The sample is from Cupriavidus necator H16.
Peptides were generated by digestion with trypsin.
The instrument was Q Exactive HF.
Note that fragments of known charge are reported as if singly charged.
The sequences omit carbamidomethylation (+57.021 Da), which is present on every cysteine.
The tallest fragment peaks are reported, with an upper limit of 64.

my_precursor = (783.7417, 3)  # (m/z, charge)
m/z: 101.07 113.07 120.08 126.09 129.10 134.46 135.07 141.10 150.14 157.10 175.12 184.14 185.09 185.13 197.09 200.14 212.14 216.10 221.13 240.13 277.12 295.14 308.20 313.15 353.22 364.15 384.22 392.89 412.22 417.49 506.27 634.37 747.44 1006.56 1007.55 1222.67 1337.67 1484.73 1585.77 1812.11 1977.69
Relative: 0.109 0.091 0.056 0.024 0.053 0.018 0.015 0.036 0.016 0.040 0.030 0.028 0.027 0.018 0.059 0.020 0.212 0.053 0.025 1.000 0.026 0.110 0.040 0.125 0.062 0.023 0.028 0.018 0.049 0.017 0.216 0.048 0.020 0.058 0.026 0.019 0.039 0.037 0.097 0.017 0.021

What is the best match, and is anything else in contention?
(+26)-VNIPSQVTFDTDSATIKPSFR 85%

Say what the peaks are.
101.07 → imm(Q)
120.08 → imm(F)
126.09 → b1
157.10 → PS-CO internal
175.12 → y1
185.09 → PS internal
212.14 → a2
216.10 → SQ internal
240.13 → b2
295.14 → PSQ-H2O internal
313.15 → PSQ internal
353.22 → b3
364.15 → TFD internal
412.22 → NIPS internal
506.27 → y4
634.37 → y5
747.44 → y6
1006.56 → y9
1337.67 → y12
1484.73 → y13
1585.77 → y14

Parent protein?
OmpA family protein (H16_A2944, Q0K7K1), residues 99 to 119.

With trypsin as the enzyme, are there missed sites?
No, none.

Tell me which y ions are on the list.
y1, y4, y5, y6, y9, y12, y13 and y14.